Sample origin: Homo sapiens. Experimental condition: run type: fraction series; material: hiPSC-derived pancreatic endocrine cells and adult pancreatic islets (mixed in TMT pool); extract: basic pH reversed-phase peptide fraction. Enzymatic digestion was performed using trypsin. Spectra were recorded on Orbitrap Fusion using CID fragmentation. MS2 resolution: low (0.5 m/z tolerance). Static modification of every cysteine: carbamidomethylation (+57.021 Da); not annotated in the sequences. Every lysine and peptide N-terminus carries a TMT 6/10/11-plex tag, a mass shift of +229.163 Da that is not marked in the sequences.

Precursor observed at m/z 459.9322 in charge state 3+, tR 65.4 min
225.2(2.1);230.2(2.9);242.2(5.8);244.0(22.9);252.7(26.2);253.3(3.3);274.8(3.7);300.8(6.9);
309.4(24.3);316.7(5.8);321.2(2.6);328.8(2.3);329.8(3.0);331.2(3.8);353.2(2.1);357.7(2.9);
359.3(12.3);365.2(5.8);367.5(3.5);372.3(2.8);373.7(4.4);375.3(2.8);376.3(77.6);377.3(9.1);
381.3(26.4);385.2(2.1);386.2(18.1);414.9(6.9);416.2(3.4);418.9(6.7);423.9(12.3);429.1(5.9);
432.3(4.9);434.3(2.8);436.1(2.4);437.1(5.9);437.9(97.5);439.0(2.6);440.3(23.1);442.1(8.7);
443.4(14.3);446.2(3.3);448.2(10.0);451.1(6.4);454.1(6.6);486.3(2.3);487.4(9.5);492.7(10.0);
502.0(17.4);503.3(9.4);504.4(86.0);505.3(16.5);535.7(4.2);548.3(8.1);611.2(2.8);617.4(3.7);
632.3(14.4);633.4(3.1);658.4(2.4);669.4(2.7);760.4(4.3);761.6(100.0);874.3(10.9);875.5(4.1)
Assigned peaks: 376.3 (y1 +K), 504.4 (y2 +Q), 617.4 (y3 +L), 309.4 (y3 2+), 373.7 (y4 2+ +E), 875.5 (y5 +E), 503.3 (b2 +CL), 632.3 (b3 +E), 381.3 (b4 2+ +E), 437.9 (b5 2+ +L), 502.0 (b6 2+ +Q), 359.3 (y1-NH3), 487.4 (y2-NH3), 492.7 (b6-H2O 2+), 377.3 (y1 M+1), 505.3 (y2 M+1), 633.4 (b3 M+1)
Best hit: CLEELQK
Posterior probability: 60%
Not ruled out: AAEMELQK (35%)
More than one sequence is compatible with the scan.